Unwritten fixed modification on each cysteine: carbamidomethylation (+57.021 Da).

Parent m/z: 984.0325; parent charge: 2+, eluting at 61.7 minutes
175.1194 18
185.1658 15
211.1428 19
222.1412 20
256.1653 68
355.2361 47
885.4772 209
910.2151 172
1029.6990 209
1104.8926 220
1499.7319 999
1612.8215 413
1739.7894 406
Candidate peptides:
1. AALVLGLEDAEAQQAALQR | good
Modifications: none; Elemental formula: C84H143N25O29; Calculated mass: 1966.0484 Da; Mass error: +1.1 ppm; Bonds covered: 5 of 18; Species: Chlamydomonas reinhardtii
Fragment ions: 1499.7319 (y14) | 1612.8215 (y15) | 885.4772 (y8) | 256.1653 (b3) | 355.2361 (b4) | 175.1194 (y1)

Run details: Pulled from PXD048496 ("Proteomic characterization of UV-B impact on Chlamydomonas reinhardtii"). Organism of origin: Chlamydomonas reinhardtii. The study examines how UV-B exposure changes the proteome of the green alga Chlamydomonas reinhardtii, with attention to photoprotection and light-harvesting complex proteins. Cells were exposed to UV-B or kept under a UV-B-blocking filter, both under dim white light, for 16 h, in three biological replicates each. Conditions of this sample: material: cells, membrane-enriched pellet; treatment: UV-B; time: 16 h; medium: High Salt Medium. enzyme=trypsin. For these measurements the instrument was Q Exactive HF.